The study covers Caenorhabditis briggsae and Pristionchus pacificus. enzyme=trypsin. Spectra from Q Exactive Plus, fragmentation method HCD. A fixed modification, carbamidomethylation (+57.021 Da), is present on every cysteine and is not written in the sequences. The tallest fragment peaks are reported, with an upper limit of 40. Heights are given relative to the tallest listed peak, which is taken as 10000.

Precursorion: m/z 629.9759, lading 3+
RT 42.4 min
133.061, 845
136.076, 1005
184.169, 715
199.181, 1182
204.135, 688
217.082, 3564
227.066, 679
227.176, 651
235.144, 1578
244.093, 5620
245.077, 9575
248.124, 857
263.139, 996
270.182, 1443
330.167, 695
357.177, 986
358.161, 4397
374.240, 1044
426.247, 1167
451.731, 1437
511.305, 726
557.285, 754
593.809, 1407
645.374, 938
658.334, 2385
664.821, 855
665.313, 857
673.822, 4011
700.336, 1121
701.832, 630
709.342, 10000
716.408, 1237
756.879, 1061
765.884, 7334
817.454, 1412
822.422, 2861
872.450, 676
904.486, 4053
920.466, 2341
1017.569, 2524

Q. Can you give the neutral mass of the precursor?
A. It is 1886.906 Da, since (m/z − 1.00728) × 3 gives that value.

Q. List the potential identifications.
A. {"DEIIACGGSISHHHGIGK": "99%"}

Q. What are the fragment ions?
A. 204.135 y2; 374.240 y4; 511.305 y5; 872.450 y8; 593.809 y12^2; 673.822 y13^2; 709.342 y14^2; 765.884 y15^2; 822.422 y16^2; 245.077 b2; 358.161 b3; 664.821 y13-H2O^2; 665.313 y13-NH3^2; 700.336 y14-H2O^2; 756.879 y15-H2O^2; 227.066 b2-H2O; 217.082 a2; 330.167 a3; 199.181 internal-II-CO; 227.176 internal-II
Probably co-isolated: DQLSTAQTAAVR/2 at m/z 630.83, with 244.093 b2; 357.177 b3; 716.408 y7; 817.454 y8; 904.486 y9; 1017.569 y10